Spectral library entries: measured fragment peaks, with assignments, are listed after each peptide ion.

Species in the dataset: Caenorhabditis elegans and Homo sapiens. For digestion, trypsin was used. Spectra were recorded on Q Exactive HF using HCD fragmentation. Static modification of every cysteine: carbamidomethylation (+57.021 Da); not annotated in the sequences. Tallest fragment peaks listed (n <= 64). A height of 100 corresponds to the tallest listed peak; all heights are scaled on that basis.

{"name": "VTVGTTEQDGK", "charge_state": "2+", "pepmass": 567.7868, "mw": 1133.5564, "masses": [84.045, 84.081, 86.097, 101.072, 102.056, 110.072, 112.088, 115.087, 120.082, 128.083, 128.107, 129.067, 129.102, 130.086, 136.076, 143.082, 147.077, 147.113, 155.082, 157.061, 173.092, 173.128, 175.072, 175.119, 183.077, 183.113, 187.109, 201.088, 201.123, 204.134, 225.099, 226.118, 239.114, 254.113, 258.146, 262.141, 272.089, 272.126, 282.183, 319.162, 338.183, 367.170, 396.689, 418.204, 422.720, 436.191, 447.218, 458.722, 523.295, 549.272, 550.255, 565.243, 671.350, 677.307, 728.370, 778.362, 792.366, 799.400, 835.380, 844.437, 845.429, 863.406, 870.445, 934.451], "heights": [16, 35, 55, 15, 22, 56, 12, 13, 12, 11, 21, 15, 57, 33, 24, 13, 15, 57, 17, 17, 31, 100, 11, 50, 11, 41, 12, 35, 63, 24, 13, 19, 51, 25, 15, 11, 11, 20, 11, 15, 36, 22, 11, 10, 36, 17, 17, 10, 15, 11, 12, 18, 12, 17, 33, 12, 25, 14, 60, 18, 10, 13, 16, 33], "assignment": ["imm. E-H2O", "imm. K-NH3", "", "imm. Q", "imm. E", "", "", "", "", "", "", "", "y1-H2O", "y1-NH3", "", "", "", "y1", "", "", "", "a2", "", "", "", "b2-H2O", "y2-NH3", "", "b2", "y2", "", "", "", "", "internal-TVG", "", "", "", "b3-H2O", "y3", "", "", "", "", "", "", "y4", "y9-H2O^2+", "", "", "", "", "", "y6", "", "y7", "", "", "y8", "", "", "", "", "y9"]}
Probability: 0.99

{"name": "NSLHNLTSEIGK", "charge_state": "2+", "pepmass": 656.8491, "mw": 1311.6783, "masses": [95.061, 101.071, 102.055, 104.053, 110.072, 120.081, 129.066, 129.102, 130.087, 136.076, 141.103, 147.113, 155.082, 169.097, 169.133, 171.113, 173.092, 173.129, 174.088, 175.119, 184.072, 185.165, 186.124, 187.109, 197.129, 200.140, 201.087, 201.123, 202.083, 204.134, 217.081, 217.134, 228.134, 251.150, 252.109, 278.154, 297.155, 315.166, 317.218, 360.191, 397.210, 407.227, 424.231, 441.218, 452.224, 499.767, 533.292, 566.266, 634.341, 637.337, 639.309, 648.337, 676.328, 679.353, 682.316, 685.311, 747.431, 795.404, 861.470, 872.447, 886.436, 978.476, 996.474, 998.526], "heights": [7, 8, 15, 9, 78, 17, 8, 100, 33, 37, 9, 67, 10, 9, 9, 9, 8, 12, 15, 27, 7, 8, 27, 9, 12, 12, 18, 10, 30, 88, 10, 9, 8, 9, 12, 7, 10, 13, 30, 7, 13, 7, 7, 10, 16, 36, 10, 14, 15, 13, 7, 11, 7, 11, 9, 7, 11, 9, 26, 7, 9, 10, 13, 25], "assignment": ["", "", "imm. E", "", "imm. H", "", "", "y1-H2O", "y1-NH3", "", "", "y1", "", "", "", "internal-IG", "", "internal-SL-CO", "a2", "", "b2-H2O", "", "y2-H2O", "y2-NH3", "", "internal-NL-CO", "", "internal-SL", "b2", "y2", "internal-SE", "", "internal-NL", "internal-LH", "internal-HN", "", "b3-H2O", "b3", "y3", "", "", "", "a4", "", "b4", "y9^2+", "y5", "b5", "y6", "", "", "precursor-NH3^2+", "", "b6", "", "", "y7", "", "y8", "", "", "", "b9", "y9"]}
Probability: 0.99

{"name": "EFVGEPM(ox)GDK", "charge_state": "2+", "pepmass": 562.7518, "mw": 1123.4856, "masses": [84.045, 84.081, 86.097, 87.056, 101.071, 102.055, 105.066, 110.072, 112.051, 112.087, 120.081, 129.102, 130.086, 136.076, 145.097, 147.113, 155.092, 157.096, 157.133, 158.092, 159.076, 173.129, 175.119, 185.129, 186.089, 187.072, 187.108, 197.127, 199.181, 201.124, 210.051, 211.144, 219.149, 228.134, 231.113, 233.132, 245.096, 249.097, 249.123, 249.158, 258.143, 259.107, 261.125, 262.139, 266.124, 277.118, 284.164, 286.141, 319.161, 330.181, 353.146, 358.176, 374.207, 417.144, 481.237, 499.251, 534.264, 545.243, 605.297, 685.317, 749.313, 784.388, 848.379, 859.411], "heights": [16, 28, 75, 8, 16, 32, 9, 73, 10, 7, 52, 46, 24, 48, 8, 45, 12, 11, 11, 9, 9, 19, 41, 10, 9, 18, 13, 7, 11, 23, 8, 7, 13, 8, 47, 11, 11, 10, 100, 12, 14, 19, 11, 8, 14, 41, 8, 8, 16, 14, 9, 16, 10, 16, 8, 57, 8, 16, 8, 40, 52, 21, 18, 11], "assignment": ["imm. E-H2O", "imm. K-NH3", "", "", "", "a1", "", "", "", "", "imm. F", "y1-H2O", "y1-NH3", "", "", "y1", "", "", "", "", "", "", "", "", "", "", "", "", "", "", "", "", "", "", "", "", "", "", "a2", "", "", "b2-H2O", "", "y2", "", "b2", "", "internal-VGE", "y3", "", "", "b3-H2O", "", "internal-PM(ox)GD", "", "y5-CH4SO", "", "y5-H2O", "", "y7-CH4SO", "y7", "y8-CH4SO", "y8", ""]}
Probability: 0.99